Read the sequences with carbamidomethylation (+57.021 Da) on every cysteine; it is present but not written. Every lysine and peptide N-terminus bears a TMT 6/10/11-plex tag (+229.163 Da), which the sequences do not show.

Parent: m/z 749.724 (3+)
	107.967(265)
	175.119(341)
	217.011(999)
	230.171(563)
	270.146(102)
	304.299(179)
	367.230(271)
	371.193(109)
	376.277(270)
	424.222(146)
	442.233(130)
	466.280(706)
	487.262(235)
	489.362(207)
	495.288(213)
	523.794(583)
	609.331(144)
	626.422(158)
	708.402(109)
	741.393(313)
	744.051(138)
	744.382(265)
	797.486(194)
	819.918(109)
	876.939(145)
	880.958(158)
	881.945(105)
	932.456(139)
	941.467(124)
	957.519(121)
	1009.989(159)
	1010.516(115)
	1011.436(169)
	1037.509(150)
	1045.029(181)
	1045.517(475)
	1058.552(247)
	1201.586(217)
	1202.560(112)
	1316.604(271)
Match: HQNVSYQDDSKPSQR 0.99
Chemical formula: C89[13C]8H153N27[15N]2O32; Calculated mass: 2246.1446 Da; Matched intensity: 49%; Backbone bonds with an ion: 8 of 14; Observed mass: 2246.150 Da; Stretches of unproven order: S5-D8, S10-K11, P12-Q14
Interpreted peaks:
175.119  y(1)
230.171  intact tag
367.230  b(1)
466.280  y(6)++
487.262  y(4)
495.288  b(2)
523.794  y(7)++
609.331  b(3)
708.402  b(4)
744.051  precursor-NH3+++
744.382  precursor-NH3+++ iso1
819.918  y(12)++
876.939  y(13)++
880.958  b(11)++
932.456  y(14)-NH3++
941.467  b(6)-NH3
1201.586  b(8)
1316.604  b(9)

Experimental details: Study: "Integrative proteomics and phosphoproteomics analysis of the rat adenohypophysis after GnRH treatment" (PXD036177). Taxon: Rattus norvegicus. Experimental condition: material: adenohypophysis; multiplexed conditions: negative control and GnRH (gonadorelin) treated. The digesting enzyme was trypsin. Note that the data were acquired on Q Exactive HF with HCD fragmentation.